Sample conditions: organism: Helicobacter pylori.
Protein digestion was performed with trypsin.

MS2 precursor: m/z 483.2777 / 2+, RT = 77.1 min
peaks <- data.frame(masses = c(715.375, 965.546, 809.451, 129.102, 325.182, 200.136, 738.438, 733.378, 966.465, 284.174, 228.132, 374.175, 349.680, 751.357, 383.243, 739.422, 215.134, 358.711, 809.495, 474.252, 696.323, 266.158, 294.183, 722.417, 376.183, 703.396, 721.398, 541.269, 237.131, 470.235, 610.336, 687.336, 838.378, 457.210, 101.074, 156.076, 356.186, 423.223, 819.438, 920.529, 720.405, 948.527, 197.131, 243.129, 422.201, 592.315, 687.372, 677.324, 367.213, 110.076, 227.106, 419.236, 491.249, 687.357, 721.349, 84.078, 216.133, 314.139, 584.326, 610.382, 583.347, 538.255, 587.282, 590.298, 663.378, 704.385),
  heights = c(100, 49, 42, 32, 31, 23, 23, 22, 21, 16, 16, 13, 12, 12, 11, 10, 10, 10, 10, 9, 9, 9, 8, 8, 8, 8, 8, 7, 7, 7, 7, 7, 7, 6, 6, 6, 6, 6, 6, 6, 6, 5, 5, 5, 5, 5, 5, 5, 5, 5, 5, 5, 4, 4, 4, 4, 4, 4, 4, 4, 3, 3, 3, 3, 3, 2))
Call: [+57.0215]-VAQNIVHK (probable, 85%)
Mods: carbamidomethylation on the N-terminus; Elemental formula: C42H72N14O12; Calculated monoisotopic mass: 964.5454 Da; Mass error: -4.7 ppm; Matched intensity: 34%; Observed mass: 964.541 Da; Order taken from the database: none
Labelled peaks:
| m/z | ion |
|---|---|
| 965.546 | p |
| 809.451 | y7 |
| 129.102 | a1 |
| 200.136 | a2 |
| 738.438 | y6 |
| 284.174 | y2 |
| 228.132 | b2 |
| 383.243 | y3 |
| 266.158 | y2-18 |
| 721.398 | y6-17 |
| 470.235 | b4 |
| 356.186 | b3 |
| 819.438 | b7 |